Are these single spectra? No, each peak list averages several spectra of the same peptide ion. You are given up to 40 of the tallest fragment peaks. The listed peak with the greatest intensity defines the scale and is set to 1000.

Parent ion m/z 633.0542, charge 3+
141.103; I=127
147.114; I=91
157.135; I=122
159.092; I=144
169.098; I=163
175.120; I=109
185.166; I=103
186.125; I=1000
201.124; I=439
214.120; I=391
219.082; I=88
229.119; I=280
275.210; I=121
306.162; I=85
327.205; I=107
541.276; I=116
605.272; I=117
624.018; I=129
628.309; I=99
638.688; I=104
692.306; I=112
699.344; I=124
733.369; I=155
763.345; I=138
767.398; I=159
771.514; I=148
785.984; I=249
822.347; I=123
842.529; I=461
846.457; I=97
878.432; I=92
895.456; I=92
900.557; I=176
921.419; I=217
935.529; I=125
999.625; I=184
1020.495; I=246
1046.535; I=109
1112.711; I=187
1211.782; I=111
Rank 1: NVLSSGKVIVEGINLVKK, probability 99%
Mods: none | Elemental formula: C85H153N23O25 | Calculated mass: 1896.1408 Da | Bond coverage: 9 of 17 | Source protein: Large ribosomal subunit protein uL24 (rplX, P60624) | Taxon: Escherichia coli | Residues whose order the peaks leave open: N1-V2, S4-K7, G12-V16
Assigned peaks:
- y1, 147.114
- a2, 186.125
- LS internal, 201.124
- b2, 214.120
- VE internal, 229.119
- y2, 275.210
- b3, 327.205
- y7, 771.514
- y15(2+), 785.984
- y16(2+), 842.529
- y8, 900.557
- y9, 999.625
- y10, 1112.711
- y11, 1211.782

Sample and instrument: Organism: Escherichia coli. Fragmentation was carried out by HCD.